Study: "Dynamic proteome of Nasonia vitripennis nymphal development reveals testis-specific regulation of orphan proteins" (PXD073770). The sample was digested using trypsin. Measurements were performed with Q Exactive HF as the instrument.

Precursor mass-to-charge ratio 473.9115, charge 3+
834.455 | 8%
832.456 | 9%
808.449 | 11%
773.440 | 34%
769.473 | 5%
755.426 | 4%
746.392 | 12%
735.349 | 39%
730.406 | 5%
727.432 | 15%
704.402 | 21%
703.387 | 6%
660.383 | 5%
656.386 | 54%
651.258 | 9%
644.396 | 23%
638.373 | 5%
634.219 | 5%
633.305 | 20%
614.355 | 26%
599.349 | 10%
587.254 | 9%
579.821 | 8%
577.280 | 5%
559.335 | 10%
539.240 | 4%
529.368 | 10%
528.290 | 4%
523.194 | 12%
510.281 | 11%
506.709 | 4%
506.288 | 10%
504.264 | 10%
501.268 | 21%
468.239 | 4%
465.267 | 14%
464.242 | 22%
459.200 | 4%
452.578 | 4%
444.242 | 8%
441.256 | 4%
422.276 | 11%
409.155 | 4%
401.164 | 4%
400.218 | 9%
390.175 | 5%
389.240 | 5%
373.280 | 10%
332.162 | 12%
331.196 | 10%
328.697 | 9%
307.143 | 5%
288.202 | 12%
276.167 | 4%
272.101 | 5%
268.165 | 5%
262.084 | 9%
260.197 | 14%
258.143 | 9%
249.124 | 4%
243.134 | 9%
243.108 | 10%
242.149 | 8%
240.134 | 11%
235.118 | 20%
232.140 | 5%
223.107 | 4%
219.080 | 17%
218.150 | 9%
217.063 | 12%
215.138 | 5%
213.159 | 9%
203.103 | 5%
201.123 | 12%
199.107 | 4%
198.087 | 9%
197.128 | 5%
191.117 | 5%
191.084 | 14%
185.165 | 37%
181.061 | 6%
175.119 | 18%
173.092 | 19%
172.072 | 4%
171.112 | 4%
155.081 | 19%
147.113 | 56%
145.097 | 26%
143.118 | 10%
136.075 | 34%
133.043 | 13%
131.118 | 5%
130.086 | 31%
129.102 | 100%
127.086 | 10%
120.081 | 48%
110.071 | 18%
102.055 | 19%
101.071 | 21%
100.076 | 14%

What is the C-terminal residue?
K, that is, lysine.

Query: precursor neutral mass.
The m/z less the proton mass (1.00728), all multiplied by 3, is 1418.713 Da.

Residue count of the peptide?
Length: 11 residues.

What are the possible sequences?
* M(ox)NFNQLPHFKK [0.99]

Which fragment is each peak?
147.113 -> y1, 422.276 -> y3, 559.335 -> y4, 656.386 -> y5, 328.697 -> y5^2+, 769.473 -> y6, 506.288 -> y8^2+, 579.821 -> y9^2+, 262.084 -> b2, 409.155 -> b3, 523.194 -> b4, 651.258 -> b5, 129.102 -> y1-H2O, 130.086 -> y1-NH3, 198.087 -> b2-CH4SO, 459.200 -> b4-CH4SO, 587.254 -> b5-CH4SO, 634.219 -> b5-NH3, 452.578 -> prec-CH4SO^3+, 468.239 -> prec-NH3^3+, 390.175 -> int(FNQ), 510.281 -> int(PHFK), 101.071 -> Imm-Q, 110.071 -> Imm-H, 120.081 -> Imm-F
Probable second peptide in the scan: M(ox)ALLGPEAK, charge 2, m/z 473.26; its peaks: 218.150 -> y2, 219.080 -> b2, 332.162 -> b3, 444.242 -> y4, 501.268 -> y5, 727.432 -> y7